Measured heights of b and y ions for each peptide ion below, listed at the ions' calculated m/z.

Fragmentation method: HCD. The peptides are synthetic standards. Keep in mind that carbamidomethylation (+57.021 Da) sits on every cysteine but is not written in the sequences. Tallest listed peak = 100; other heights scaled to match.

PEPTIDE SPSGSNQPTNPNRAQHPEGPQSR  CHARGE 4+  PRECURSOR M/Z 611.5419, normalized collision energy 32
753.692 100% (y(21)+++)
724.681 59% (y(20)+++)
385.693 57% (y(7)++)
595.963 55% (y(16)+++)
893.441 43% (y(16)++)
185.092 33% (b(2))
770.379 31% (y(7))
544.284 23% (y(5))
737.369 22% (y(13)++)
794.390 18% (y(14)++)
676.663 17% (y(18)+++)
837.391 15% (b(16)++)
673.326 14% (y(6))
705.674 12% (y(19)+++)
454.223 12% (y(8)++)
844.914 10% (y(15)++)
272.124 9% (b(3))

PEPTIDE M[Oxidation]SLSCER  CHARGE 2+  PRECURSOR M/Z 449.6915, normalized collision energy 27
551.224 100% (y(4))
664.308 65% (y(5))
751.340 49% (y(6))
175.119 34% (y(1))
235.075 31% (b(2))
464.192 30% (y(3))
348.159 15% (b(3))

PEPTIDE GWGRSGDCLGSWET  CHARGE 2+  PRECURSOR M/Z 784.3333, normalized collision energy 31
1133.479 100% (b(11))
716.311 69% (b(7))
989.426 60% (b(9))
1046.447 55% (b(10))
1319.559 50% (b(12))
876.342 25% (b(8))
249.108 20% (y(2))
244.108 16% (b(2))
435.187 16% (y(3))
1324.559 14% (y(12))
457.231 14% (b(4))
724.804 13% (b(13)++)
120.066 13% (y(1))
567.243 12% (b(11)++)
660.283 12% (b(12)++)
544.263 8% (b(5))
601.284 8% (b(6))
523.727 7% (b(10)++)
495.217 7% (b(9)++)
579.241 3% (y(5))
692.325 3% (y(6))
1448.601 3% (b(13))
522.219 3% (y(4))
438.674 3% (b(8)++)
1267.537 1% (y(11))
301.130 1% (b(3))

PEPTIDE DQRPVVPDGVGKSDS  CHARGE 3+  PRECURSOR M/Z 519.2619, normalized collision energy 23
431.201 100% (y(9)++)
695.383 38% (b(6))
596.315 14% (b(5))
861.395 12% (y(9))
493.225 9% (y(5))
348.195 9% (b(6)++)
649.315 5% (y(7))
298.661 4% (b(5)++)
764.342 4% (y(8))
480.735 3% (y(10)++)
482.746 2% (b(9)++)
532.280 2% (b(10)++)
656.846 2% (y(13)++)
396.722 2% (b(7)++)
964.485 1% (b(9))
592.294 1% (y(6))
725.868 1% (b(14)++)
400.194 1% (b(3))
244.093 1% (b(2))
106.050 1% (y(1))
325.161 1% (y(7)++)
296.650 1% (y(6)++)
454.235 1% (b(8)++)
907.463 1% (b(8))
578.796 1% (y(12)++)
436.204 1% (y(4))
221.077 1% (y(2))
497.247 1% (b(4))
308.109 1% (y(3))
960.463 1% (y(10))
560.791 1% (b(11)++)
249.127 1% (b(4)++)

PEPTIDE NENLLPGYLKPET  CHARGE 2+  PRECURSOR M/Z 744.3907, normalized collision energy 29
471.220 100% (b(4))
904.477 98% (y(8))
358.136 89% (b(3))
244.093 81% (b(2))
346.161 32% (y(3))
474.256 25% (y(4))
584.304 20% (b(5))
1017.562 15% (y(9))
452.742 6% (y(8)++)
1244.688 5% (y(11))
587.340 5% (y(5))
807.425 4% (y(7))
1130.646 3% (y(10))
750.403 2% (y(6))
901.441 1% (b(8))
509.284 1% (y(9)++)
249.108 1% (y(2))
1014.525 1% (b(9))
120.066 1% (y(1))
681.357 1% (b(6))
1142.620 1% (b(10))

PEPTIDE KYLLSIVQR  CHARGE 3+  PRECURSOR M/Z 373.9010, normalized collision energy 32
402.246 100% (y(3))
303.178 52% (y(2))
175.119 48% (y(1))
515.330 20% (y(4))
602.362 20% (y(5))
405.250 16% (b(3))
605.366 12% (b(5))
518.334 10% (b(4))
201.627 5% (y(3)++)
292.166 4% (b(2))

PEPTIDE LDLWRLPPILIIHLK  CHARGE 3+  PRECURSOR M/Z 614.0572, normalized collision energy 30
797.467 100% (b(6))
736.508 78% (y(6))
447.763 73% (b(7)++)
496.290 64% (b(8)++)
623.424 52% (y(5))
806.527 46% (y(13)++)
522.352 41% (y(9)++)
1104.656 41% (b(9))
229.118 39% (b(2))
946.645 37% (y(8))
147.113 32% (y(1))
684.383 31% (b(5))
749.985 31% (y(12)++)
510.340 26% (y(4))
397.256 15% (y(3))
399.237 14% (b(6)++)
260.197 9% (y(2))
342.202 9% (b(3))